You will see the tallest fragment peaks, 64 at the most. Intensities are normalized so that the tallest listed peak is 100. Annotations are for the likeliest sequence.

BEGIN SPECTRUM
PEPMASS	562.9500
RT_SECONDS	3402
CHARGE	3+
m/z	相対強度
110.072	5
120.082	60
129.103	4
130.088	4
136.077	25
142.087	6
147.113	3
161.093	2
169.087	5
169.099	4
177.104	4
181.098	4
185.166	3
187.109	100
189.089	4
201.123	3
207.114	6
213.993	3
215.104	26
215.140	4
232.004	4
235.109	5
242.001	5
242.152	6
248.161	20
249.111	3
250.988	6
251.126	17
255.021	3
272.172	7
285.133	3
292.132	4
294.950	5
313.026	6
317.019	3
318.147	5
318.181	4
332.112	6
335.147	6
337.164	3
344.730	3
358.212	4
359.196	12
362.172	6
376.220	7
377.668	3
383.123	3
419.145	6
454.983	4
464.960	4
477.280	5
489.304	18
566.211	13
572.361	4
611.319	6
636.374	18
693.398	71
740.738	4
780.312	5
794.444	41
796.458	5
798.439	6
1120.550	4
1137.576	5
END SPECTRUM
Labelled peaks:
187.109,a2
693.398,y6
120.082,Imm-F
794.444,y7
215.104,b2
248.161,y2
489.304,y4
636.374,y5
359.196,y3-NH3
376.220,y3
332.112,int TDD
362.172,b3
242.152,int LQ
419.145,int STDD
207.114,int FS-CO
1137.576,y10
780.312,b7
235.109,int FS
1120.550,y10-NH3
215.140,int LT
189.089,int ST
129.103,y1-H2O
318.181,int GFL
358.212,y3-H2O
130.088,y1-NH3
147.113,y1
161.093,int ST-CO
Matches:
- DVFSTDDLTGFLQTK	99%
Mods: none; Monoisotopic mass: 1685.8148 Da; Precursor mass error: +7.9 ppm; Explained intensity: 69%; Bond coverage: 11 of 14; Protein: rRNA methyltransferase 1, mitochondrial (MRM1, Q6IN84); Species: Homo sapiens; Order taken from the database: D1-V2, S4-T5

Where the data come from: Sample from Homo sapiens. The data were collected using HCD fragmentation.